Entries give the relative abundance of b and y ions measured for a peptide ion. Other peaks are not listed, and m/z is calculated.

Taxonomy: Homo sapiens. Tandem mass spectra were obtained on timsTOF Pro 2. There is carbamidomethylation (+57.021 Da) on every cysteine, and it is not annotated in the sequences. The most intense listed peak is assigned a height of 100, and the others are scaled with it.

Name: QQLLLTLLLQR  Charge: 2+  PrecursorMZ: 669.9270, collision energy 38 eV
257.1244 40 b2
370.2085 60 b3
416.2616 26 y3
483.2926 21 b4
529.3456 21 y4
596.3766 13 b5
642.4297 27 y5
697.4243 41 b6
743.4774 36 y6
810.5084 17 b7
856.5615 53 y7
923.5924 3 b8
969.6455 100 y8
1082.7296 52 y9

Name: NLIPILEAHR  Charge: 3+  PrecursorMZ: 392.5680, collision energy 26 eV
312.1779 21 y2
313.1745 22 y5++
341.2183 25 b3
383.2150 24 y3
418.2429 30 y7++
438.2711 32 b4
512.2576 36 y4
625.3416 100 y5
738.4257 55 y6
835.4785 25 y7

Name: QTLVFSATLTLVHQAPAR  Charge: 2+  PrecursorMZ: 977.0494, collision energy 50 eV
230.1135 45 b2
343.1976 100 b3
343.2088 93 y3
414.2459 40 y4
442.2660 75 b4
542.3045 69 y5
589.3344 62 b5
679.3635 65 y6
747.4036 41 b7
778.4318 45 y7
848.4512 36 b8
891.5159 64 y8
992.5636 49 y9
1062.5830 64 b10
1105.6477 7 y10
1206.6953 41 y11
1274.7355 41 b12
1277.7324 50 y12
1364.7645 45 y13
1511.8329 43 y14
1610.9012 7 y15

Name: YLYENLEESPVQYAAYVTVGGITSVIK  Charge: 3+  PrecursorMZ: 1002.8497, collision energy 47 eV
437.2738 35 y9++
440.2180 67 b3
547.3450 47 y5
569.2606 54 b4
660.4291 61 y6
683.3035 48 b5
717.4505 54 y7
774.4720 67 y8
796.3876 47 b6
835.4616 8 y16++
873.5404 68 y9
925.4302 8 b7
974.5881 84 y10
1054.4728 19 b8
1073.6565 41 y11
1141.5048 43 b9
1236.7198 28 y12
1307.7570 100 y13
1337.6260 29 b11
1465.6846 33 b12

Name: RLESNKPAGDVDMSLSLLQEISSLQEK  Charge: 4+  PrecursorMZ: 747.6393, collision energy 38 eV
517.2980 100 y4
584.3094 91 b11++
691.3621 40 y6
707.3432 72 b13++
804.4462 58 y7
850.9172 85 b16++
907.4593 67 b17++
933.4888 50 y8
964.0013 55 b18++
1028.0306 32 b19++
1061.5474 46 y9
1092.5519 86 b20++

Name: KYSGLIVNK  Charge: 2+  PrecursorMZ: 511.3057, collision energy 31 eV
261.1557 57 y2
292.1656 6 b2
360.2242 72 y3
436.2191 53 b4
473.3082 22 y4
549.3031 43 b5
586.3923 36 y5
643.4138 47 y6
662.3872 47 b6
730.4457 20 y7
761.4556 51 b7
875.4985 43 b8
893.5091 100 y8

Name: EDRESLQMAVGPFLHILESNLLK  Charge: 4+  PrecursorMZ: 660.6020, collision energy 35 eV
373.2809 33 y3
429.7012 38 b7++
487.3239 33 y4
495.2215 45 b8++
530.2205 46 b4
533.8164 27 y9++
574.3559 23 y5
580.2742 17 b10++
590.3585 17 y10++
617.2526 37 b5
663.8926 40 y11++
703.3985 22 y6
712.4190 34 y12++
730.3366 36 b6
740.9297 100 y13++
790.4639 83 y14++
816.4825 68 y7
825.9825 32 y15++
858.3952 32 b7
891.5027 34 y16++
929.5666 12 y8
989.4357 16 b8
1060.4728 18 b9
1066.6255 26 y9
1179.7096 29 y10